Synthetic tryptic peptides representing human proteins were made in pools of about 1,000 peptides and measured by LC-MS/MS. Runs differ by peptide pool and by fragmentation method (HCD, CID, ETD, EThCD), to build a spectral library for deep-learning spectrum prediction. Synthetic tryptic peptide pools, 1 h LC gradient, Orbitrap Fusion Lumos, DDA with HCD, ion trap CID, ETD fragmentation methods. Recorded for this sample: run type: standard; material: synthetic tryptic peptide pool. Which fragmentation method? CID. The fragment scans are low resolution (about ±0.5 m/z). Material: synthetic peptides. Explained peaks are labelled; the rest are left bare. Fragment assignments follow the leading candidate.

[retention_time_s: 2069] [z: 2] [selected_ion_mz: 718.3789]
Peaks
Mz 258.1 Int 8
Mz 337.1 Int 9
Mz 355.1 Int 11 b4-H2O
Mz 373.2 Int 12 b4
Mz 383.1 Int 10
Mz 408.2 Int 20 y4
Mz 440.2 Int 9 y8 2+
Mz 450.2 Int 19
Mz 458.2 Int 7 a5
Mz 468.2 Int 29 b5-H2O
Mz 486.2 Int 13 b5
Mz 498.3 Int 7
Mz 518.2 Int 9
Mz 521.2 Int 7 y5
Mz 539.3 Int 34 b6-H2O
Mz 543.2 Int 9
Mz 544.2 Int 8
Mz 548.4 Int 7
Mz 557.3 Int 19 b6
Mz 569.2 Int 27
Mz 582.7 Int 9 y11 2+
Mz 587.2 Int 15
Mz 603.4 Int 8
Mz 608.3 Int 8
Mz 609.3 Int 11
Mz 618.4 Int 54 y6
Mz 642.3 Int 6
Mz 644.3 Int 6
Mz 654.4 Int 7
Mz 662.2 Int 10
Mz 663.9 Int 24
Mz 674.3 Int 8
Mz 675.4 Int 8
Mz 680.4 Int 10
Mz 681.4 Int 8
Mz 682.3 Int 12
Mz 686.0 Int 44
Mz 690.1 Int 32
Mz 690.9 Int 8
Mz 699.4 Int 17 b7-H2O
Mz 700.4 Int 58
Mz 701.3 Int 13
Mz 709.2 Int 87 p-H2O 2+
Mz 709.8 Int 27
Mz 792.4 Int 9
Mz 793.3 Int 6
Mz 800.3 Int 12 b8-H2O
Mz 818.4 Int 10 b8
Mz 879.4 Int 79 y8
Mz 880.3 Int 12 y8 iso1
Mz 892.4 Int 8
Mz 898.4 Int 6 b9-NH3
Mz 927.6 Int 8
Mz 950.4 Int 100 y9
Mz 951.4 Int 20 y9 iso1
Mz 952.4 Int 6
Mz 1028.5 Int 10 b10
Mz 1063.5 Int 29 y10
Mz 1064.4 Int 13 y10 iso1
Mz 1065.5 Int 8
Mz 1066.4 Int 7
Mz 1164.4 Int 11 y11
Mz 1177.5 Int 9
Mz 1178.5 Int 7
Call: SLATLAC[Carbamidomethyl]TPISSSK (confidence 99%)
Intensity explained: 56% | Cleavages seen: 7 of 13 | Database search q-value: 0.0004 | Termini: one end was not made by the enzyme | Residues the ladder does not order: S1-A3, C7-T8, S11-K14